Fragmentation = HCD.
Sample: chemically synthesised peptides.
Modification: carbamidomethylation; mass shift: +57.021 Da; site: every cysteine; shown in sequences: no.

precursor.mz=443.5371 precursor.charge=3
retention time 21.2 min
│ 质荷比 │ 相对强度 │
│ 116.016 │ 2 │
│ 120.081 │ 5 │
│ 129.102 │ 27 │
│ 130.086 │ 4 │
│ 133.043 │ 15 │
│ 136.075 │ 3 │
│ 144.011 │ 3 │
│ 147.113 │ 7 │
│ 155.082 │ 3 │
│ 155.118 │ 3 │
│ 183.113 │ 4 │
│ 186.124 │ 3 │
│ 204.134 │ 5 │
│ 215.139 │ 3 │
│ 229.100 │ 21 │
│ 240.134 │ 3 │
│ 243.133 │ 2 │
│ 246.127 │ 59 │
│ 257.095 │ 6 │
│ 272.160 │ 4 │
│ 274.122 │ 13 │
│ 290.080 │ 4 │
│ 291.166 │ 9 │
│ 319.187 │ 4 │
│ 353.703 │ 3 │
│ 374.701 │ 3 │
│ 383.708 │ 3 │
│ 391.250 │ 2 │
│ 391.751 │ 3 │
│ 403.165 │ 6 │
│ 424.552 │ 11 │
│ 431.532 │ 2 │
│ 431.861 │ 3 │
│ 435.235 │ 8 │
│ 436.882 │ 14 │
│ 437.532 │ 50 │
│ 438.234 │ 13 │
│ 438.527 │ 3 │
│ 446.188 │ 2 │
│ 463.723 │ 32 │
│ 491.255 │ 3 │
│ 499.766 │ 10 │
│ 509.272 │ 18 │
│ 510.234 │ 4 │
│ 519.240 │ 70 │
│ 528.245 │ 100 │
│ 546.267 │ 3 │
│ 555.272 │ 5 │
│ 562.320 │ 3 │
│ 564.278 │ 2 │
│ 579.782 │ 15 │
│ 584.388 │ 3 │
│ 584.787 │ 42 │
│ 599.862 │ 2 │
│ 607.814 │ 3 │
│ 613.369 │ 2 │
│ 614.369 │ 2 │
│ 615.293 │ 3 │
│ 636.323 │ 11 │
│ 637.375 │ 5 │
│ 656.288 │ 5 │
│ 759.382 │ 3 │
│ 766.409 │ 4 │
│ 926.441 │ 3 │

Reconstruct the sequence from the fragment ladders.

Precursor at m/z 443.5371 and 3+, hence neutral mass 1327.589 Da.

y ladder, starting at 19.018 for water plus a proton, read from the C-terminus:
y1 147.113: +128.095 = K
y2 204.134: +57.021 = G
y3 291.166: +87.032 = S
y4 438.234: +147.068 = F
y5 509.272: +71.038 = A
y7 766.409: +257.137 = a gap that could be E + K, or R + T
y8 926.441: +160.032 = C(+57.02)
Mass difference, last y ion to MH+: 402.16 = a gap (residues unknown)

With a proton (1.007) as the starting point, the b ladder from the N-terminus reads:
b2 274.122: +273.115 = a gap that could be C(+57.02) + L/I, or S + W
b3 403.165: +129.043 = E

Result: <273.115>EC<257.137>AFSGK, incomplete where a mass is shown.

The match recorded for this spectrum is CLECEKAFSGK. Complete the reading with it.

273.115 Da is C[+57.0215]L, whose residues add up to 273.115.
257.137 Da is EK, whose residues add up to 257.138.
Its calculated mass is 1327.590 Da, and the precursor gives 1327.589.

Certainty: 99%
Fragment assignments: 120.081 = imm. F; 129.102 = y1-18; 130.086 = y1-17; 133.043 = a1; 147.113 = y1; 186.124 = y2-18; 204.134 = y2; 215.139 = internal LE-28; 243.133 = internal LE; 246.127 = a2; 274.122 = b2; 290.080 = internal EC; 291.166 = y3; 319.187 = y6(2+); 374.701 = y7-18(2+); 383.708 = y7(2+); 403.165 = b3; 437.532 = prec-18(3+); 438.234 = y4; 446.188 = b7(2+); 463.723 = y8(2+); 509.272 = y5; 519.240 = y9-18(2+); 528.245 = y9(2+); 584.787 = y10(2+); 766.409 = y7; 926.441 = y8